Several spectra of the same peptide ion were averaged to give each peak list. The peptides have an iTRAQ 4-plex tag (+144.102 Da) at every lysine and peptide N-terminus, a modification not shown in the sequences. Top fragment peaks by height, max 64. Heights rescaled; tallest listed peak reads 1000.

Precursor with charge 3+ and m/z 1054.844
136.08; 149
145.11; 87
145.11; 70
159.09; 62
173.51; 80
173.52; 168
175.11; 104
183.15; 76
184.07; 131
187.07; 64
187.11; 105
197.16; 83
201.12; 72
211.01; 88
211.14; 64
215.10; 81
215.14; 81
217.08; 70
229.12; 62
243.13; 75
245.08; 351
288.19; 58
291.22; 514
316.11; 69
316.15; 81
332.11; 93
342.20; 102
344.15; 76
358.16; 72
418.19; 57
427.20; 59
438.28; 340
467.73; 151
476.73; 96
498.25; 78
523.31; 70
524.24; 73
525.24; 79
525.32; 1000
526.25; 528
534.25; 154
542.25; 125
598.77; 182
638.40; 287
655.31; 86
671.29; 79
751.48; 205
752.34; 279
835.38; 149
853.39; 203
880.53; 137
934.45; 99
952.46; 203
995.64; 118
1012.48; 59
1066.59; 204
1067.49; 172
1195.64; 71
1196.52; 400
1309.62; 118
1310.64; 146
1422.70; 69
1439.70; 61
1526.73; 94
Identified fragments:
m/z 291.22: y1 +K
m/z 438.28: y2 +F
m/z 525.32: y3 +S
m/z 638.40: y4 +I
m/z 751.48: y5 +L
m/z 880.53: y6 +E
m/z 1066.59: y8 +GE
m/z 1195.64: y9 +E
m/z 1439.70: y11 +ED
m/z 1526.73: y12 +S
m/z 526.25: b3 +M[Oxidation]SF
m/z 752.34: b5 +PE
m/z 853.39: b6 +T
m/z 952.46: b7 +V
m/z 1067.49: b8 +D
m/z 1196.52: b9 +E
m/z 1309.62: b10 +I
m/z 1422.70: b11 +L
m/z 835.38: b6-H2O
m/z 934.45: b7-H2O
m/z 498.25: a3
m/z 187.07: int EG
m/z 187.11: int VS
m/z 201.12: int TV
m/z 215.10: int VD
m/z 215.14: int EI-CO
m/z 217.08: int SE
m/z 229.12: int LD
m/z 243.13: int EI
m/z 245.08: int DE
m/z 316.11: int EGE
m/z 316.15: int TVD
m/z 332.11: int SED
m/z 342.20: int ILD
m/z 344.15: int VDE
m/z 358.16: int DEI
m/z 542.25: int PETVD
m/z 671.29: int PETVDE
m/z 145.11: tag ion
Best match: M[Oxidation]SFPETVDEILDVSEDEGEELISFK
Conf.: confident
Other contenders: -
Bonds covered: 18 of 24

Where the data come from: Organism of origin: Plasmodium falciparum. Peptide fragmentation: HCD.